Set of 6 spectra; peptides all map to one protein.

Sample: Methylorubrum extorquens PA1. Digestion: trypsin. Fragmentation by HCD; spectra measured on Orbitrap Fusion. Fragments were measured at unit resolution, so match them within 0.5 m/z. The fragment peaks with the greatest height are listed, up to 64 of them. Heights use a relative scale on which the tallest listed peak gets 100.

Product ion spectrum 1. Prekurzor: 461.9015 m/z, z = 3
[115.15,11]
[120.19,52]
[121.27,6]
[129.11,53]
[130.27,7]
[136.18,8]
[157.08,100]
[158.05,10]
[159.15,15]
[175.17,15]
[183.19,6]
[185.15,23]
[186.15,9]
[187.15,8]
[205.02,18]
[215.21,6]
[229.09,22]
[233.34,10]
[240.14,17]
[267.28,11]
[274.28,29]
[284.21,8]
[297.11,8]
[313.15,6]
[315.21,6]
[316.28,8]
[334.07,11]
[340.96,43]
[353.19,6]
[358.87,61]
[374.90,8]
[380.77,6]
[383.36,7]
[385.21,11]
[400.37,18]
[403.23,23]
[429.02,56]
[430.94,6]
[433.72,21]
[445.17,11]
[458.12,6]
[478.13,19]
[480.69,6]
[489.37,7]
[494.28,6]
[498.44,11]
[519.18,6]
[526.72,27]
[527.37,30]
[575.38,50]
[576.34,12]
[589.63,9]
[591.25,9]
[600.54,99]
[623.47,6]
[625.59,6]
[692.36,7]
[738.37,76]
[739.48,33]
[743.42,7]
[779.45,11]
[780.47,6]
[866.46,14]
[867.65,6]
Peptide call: ALFGEKYGDEVR
Estimated confidence: 99%
Marked peaks: 157.08 a2 or y1-H2O, 600.54 y10++, 738.37 y6, 120.19 imm(F), 575.38 y5, 739.48 y6 M+1, 274.28 y2, 526.72 y9++, 403.23 y3, 185.15 b2, 433.72 y7++ or b8++, 175.17 y1, 866.46 y7 or b8, 576.34 y5 M+1, 498.44 y8++, 385.21 y3-H2O, 136.18 imm(Y), 489.37 y8-H2O++

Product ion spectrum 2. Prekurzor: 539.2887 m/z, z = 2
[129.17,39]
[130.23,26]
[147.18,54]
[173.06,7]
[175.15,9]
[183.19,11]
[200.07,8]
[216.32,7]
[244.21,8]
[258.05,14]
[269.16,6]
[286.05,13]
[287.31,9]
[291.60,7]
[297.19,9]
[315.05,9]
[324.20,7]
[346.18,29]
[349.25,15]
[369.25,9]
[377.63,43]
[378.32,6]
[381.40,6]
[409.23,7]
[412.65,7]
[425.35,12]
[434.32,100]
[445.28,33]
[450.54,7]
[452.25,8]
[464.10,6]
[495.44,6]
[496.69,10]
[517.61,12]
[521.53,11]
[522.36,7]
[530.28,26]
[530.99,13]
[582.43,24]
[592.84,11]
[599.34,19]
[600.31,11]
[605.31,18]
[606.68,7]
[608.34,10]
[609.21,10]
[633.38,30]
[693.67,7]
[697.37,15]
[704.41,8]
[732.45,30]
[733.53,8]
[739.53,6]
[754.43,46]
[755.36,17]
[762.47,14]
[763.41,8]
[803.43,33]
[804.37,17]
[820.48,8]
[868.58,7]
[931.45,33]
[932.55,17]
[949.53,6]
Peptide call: [Gln->pyro-Glu]-QVLGDHVAQK
Estimated confidence: 99%
Marked peaks: 434.32 y8++, 147.18 y1, 754.43 y7, 377.63 y7++, 129.17 y1-H2O, 931.45 b9, 445.28 y4, 803.43 b8, 633.38 b6, 732.45 b7, 346.18 y3, 530.28 prec-H2O++, 582.43 y5, 605.31 a6, 932.55 b9 M+1, 804.37 b8 M+1, 755.36 y7 M+1, 697.37 y6, 349.25 y6++, 183.19 a2, 704.41 a7, 733.53 b7 M+1, 291.60 y5++, 324.20 b3, 949.53 y9-NH3, 381.40 b4

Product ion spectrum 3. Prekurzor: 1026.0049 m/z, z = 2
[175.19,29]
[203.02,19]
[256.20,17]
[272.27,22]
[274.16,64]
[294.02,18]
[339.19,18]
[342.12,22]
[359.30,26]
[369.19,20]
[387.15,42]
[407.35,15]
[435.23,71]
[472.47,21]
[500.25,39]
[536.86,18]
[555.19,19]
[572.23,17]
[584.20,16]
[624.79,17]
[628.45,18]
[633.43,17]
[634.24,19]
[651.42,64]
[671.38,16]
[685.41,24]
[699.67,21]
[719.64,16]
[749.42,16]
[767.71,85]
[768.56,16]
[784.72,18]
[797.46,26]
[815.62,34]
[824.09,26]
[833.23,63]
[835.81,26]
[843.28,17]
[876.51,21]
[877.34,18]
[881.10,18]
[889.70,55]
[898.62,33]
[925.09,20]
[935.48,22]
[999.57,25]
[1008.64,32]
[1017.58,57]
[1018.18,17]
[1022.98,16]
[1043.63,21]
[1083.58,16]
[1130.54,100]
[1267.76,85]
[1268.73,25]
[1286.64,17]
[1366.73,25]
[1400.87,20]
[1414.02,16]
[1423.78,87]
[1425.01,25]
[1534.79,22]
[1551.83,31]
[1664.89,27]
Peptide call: MAAILQGVHSNYDTDLFR
Estimated confidence: 99%
Marked peaks: 1130.54 y9, 1423.78 y12, 1267.76 y10, 435.23 y3, 274.16 b3, 651.42 y5, 833.23 y14++, 889.70 y15++, 387.15 b4, 500.25 b5, 1008.64 b10, 1551.83 y13, 175.19 y1 or a2, 1664.89 y14, 359.30 a4, 824.09 y14-H2O++, 1366.73 y11, 685.41 b7, 1534.79 y13-NH3, 1043.63 y8, 369.19 b4-H2O, 925.09 y16++, 1400.87 b13, 203.02 b2, 628.45 b6, 256.20 b3-H2O, 633.43 y5-H2O, 749.42 y6-NH3

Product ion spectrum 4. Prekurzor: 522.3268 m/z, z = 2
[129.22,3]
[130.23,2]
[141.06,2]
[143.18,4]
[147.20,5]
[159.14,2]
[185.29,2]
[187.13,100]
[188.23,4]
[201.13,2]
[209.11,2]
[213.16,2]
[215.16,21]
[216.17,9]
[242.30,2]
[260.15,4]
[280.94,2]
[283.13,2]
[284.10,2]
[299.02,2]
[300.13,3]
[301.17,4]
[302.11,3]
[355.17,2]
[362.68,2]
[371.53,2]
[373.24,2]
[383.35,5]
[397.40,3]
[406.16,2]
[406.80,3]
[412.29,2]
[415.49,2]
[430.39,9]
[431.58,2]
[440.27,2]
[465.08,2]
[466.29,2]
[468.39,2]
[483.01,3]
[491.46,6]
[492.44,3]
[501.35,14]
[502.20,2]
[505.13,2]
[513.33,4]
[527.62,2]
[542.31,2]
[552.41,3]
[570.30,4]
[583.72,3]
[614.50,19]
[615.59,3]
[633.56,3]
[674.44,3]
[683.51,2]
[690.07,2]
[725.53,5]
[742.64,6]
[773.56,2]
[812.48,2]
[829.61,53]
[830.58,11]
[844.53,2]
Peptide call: TLSQLAGLLK
Estimated confidence: 99%
Marked peaks: 187.13 a2, 829.61 y8, 215.16 b2, 614.50 y6 or b6, 501.35 y5, 830.58 y8 M+1, 430.39 y4 or b4, 742.64 y7, 725.53 y7-NH3, 147.20 y1, 260.15 y2, 129.22 y1-H2O, 242.30 y2-H2O, 502.20 y5 M+1, 284.10 b3-H2O

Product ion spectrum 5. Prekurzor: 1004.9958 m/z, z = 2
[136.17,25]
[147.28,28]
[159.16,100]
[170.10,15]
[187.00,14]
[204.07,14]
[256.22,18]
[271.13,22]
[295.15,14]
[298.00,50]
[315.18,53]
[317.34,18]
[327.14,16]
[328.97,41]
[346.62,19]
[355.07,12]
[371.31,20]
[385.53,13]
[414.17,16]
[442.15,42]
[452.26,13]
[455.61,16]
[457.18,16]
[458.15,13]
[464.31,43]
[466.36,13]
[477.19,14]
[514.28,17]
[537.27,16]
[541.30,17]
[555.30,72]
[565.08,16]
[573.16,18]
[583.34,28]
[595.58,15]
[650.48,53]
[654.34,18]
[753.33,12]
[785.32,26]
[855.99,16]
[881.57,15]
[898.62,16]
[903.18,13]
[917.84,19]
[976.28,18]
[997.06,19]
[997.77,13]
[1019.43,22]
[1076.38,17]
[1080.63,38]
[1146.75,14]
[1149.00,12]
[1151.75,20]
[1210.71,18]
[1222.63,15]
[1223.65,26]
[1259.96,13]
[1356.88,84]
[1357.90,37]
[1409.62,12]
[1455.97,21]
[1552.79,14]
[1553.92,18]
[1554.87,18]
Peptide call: AAWQGSGEAATETVWFGIK
Estimated confidence: 99%
Marked peaks: 159.16 imm(W), 650.48 y5, 464.31 y4, 328.97 b3, 1080.63 y9, 147.28 y1, 583.34 b6-H2O, 1151.75 y10, 317.34 y3, 514.28 b5, 457.18 b4, 1222.63 y11, 1552.79 y15

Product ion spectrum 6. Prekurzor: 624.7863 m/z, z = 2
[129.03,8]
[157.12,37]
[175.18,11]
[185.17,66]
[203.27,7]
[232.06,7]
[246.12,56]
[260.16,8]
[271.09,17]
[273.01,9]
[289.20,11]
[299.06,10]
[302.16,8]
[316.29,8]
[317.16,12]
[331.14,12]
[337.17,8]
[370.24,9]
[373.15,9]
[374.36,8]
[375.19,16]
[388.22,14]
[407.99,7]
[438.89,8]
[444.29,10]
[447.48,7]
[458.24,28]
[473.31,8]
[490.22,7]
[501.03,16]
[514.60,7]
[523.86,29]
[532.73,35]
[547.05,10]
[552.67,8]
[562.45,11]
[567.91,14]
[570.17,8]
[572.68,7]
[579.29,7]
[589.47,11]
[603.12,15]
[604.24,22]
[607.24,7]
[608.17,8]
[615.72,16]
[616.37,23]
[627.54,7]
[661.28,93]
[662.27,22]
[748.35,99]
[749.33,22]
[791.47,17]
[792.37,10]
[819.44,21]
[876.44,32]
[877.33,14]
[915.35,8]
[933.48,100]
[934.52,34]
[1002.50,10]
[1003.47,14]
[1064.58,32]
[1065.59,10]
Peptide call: IAMGGASGGGDEAR
Estimated confidence: 99%
Marked peaks: 933.48 y11, 748.35 y8, 661.28 y7, 185.17 b2, 246.12 y2, 157.12 a2, 532.73 y12++, 934.52 y11 M+1, 876.44 y10, 1064.58 y12, 604.24 y6, 749.33 y8 M+1, 662.27 y7 M+1, 819.44 y9, 375.19 y3, 615.72 prec-H2O++, 1003.47 b12, 877.33 y10 M+1, 331.14 y7++, 175.18 y1, 1065.59 y12 M+1, 373.15 b4, 316.29 b3, 438.89 y10++, 473.31 a6, 570.17 b7-H2O, 490.22 y4

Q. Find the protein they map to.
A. Alanine--tRNA ligase (alaS, A9W5Y4).

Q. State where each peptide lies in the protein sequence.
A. MAAILQGVHSNYDTDLFR (234-251), AAWQGSGEAATETVWFGIK (431-449), QVLGDHVAQK (576-585), ALFGEKYGDEVR (643-654), TLSQLAGLLK (728-737), IAMGGASGGGDEAR (768-781).

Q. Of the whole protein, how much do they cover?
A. They account for 83 of the protein's 891 residues (9%).